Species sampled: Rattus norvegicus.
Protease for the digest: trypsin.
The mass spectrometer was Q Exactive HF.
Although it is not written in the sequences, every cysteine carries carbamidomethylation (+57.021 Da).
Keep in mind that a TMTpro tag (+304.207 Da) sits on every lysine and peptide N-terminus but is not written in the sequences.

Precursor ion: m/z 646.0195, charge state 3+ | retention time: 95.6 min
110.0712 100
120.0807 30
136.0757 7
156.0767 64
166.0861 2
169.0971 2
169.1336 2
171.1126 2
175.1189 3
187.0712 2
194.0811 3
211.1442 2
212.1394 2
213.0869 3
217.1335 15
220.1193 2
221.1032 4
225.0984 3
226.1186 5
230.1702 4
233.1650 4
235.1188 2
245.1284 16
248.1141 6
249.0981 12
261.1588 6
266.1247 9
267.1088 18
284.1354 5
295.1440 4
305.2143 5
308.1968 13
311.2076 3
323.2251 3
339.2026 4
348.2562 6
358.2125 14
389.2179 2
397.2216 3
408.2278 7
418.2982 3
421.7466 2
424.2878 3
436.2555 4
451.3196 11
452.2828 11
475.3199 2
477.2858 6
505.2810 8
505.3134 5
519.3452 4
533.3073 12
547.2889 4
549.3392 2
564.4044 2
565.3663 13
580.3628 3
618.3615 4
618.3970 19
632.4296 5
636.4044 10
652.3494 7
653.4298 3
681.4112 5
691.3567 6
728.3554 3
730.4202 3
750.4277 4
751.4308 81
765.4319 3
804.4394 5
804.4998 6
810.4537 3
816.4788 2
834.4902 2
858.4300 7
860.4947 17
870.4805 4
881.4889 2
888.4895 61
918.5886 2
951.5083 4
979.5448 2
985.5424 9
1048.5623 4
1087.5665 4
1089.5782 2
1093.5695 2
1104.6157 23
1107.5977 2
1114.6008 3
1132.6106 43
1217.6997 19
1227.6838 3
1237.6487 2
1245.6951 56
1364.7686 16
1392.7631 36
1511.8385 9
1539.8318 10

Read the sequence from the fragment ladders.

At charge 3+, a precursor m/z of 646.0195 gives a neutral mass of 1935.037 Da.

y ions: C-terminus first, starting mass water plus a proton (19.018):
y1 156.0767: +137.0589 = H
y2 284.1354: +128.0587 = Q
y3 397.2216: +113.0862 = L/I
y5 691.3567: +294.1351 = perhaps F + F
y6 804.4394: +113.0827 = L/I
y7 951.5083: +147.0689 = F
y8 1048.5623: +97.0540 = P
Going from the last y ion to the whole peptide (MH+): 887.48 = a stretch that the mass alone does not identify

b ladder (N-terminus first), start = proton (1.007):
b1 452.2828: +451.2755 = F with the terminal +304.21
b2 565.3663: +113.0835 = L/I
b3 636.4044: +71.0381 = A
b4 751.4308: +115.0264 = D
b5 888.4895: +137.0587 = H
b6 985.5424: +97.0529 = P
b7 1132.6106: +147.0682 = F
b8 1245.6951: +113.0845 = L/I
b9 1392.7631: +147.0680 = F
b10 1539.8318: +147.0687 = F
From the last b ion up to MH+ less water: 378.20 = a stretch that the mass alone does not identify

Calculated mass 1935.037 Da; matched peptide FLADHPFLFFIQH. The steps do not tell L from I, so the letters chosen there are not shown by the ladders.

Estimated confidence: 99%
What each peak is:
Imm-H	110.0712
Imm-F	120.0807
y(1)	156.0767
internal AD	187.0712
internal PF-CO	217.1335
internal FL-CO	233.1650
internal HP	235.1188
internal PF	245.1284
internal FL	261.1588
y(2)-H2O	266.1247
y(2)-NH3	267.1088
y(2)	284.1354
internal FF	295.1440
whole tag	305.2143
internal PFL	358.2125
internal FIQ	389.2179
y(3)	397.2216
internal FLF	408.2278
a(1)	424.2878
b(1)	452.2828
internal PFLF	505.2810
b(2)	565.3663
b(3)-H2O	618.3970
b(3)	636.4044
internal PFLFF	652.3494
y(5)	691.3567
b(4)	751.4308
internal PFLFFI	765.4319
y(6)	804.4394
a(5)	860.4947
b(5)-H2O	870.4805
b(5)	888.4895
y(7)	951.5083
b(6)	985.5424
y(8)	1048.5623
a(7)	1104.6157
b(7)-H2O	1114.6008
b(7)	1132.6106
a(8)	1217.6997
b(8)-H2O	1227.6838
b(8)	1245.6951
a(9)	1364.7686
b(9)	1392.7631
a(10)	1511.8385
b(10)	1539.8318